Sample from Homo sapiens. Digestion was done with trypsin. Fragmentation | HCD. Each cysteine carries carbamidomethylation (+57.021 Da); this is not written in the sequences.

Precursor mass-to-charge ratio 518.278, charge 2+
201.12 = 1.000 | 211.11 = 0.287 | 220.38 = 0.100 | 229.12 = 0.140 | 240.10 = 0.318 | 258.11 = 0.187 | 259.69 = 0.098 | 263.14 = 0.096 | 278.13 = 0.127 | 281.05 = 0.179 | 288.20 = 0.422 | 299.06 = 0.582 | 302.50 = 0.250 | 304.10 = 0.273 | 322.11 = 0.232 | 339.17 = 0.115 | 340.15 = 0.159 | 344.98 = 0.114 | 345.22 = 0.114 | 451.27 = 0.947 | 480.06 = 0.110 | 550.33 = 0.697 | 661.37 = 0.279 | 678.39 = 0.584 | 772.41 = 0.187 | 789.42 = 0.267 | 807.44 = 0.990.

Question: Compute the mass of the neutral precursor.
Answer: The calculation (m/z − 1.00728) × 2 returns 1034.541 Da.

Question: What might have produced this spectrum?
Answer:
1) EVEQVYLR [confident]

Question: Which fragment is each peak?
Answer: 201.12 a2, 807.44 y6, 451.27 y3, 550.33 y4, 678.39 y5, 288.20 y2, 240.10 int. EQ-18, 211.11 b2-18, 661.37 y5-17, 789.42 y6-18, 258.11 int. EQ, 340.15 b3-18, 229.12 b2

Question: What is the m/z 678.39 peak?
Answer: What appears at m/z 678.39 is y5, namely the last 5 residues (QVYLR), charge 1+.

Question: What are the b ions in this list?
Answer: b2.

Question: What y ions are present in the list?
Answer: y2, y3, y4, y5 and y6.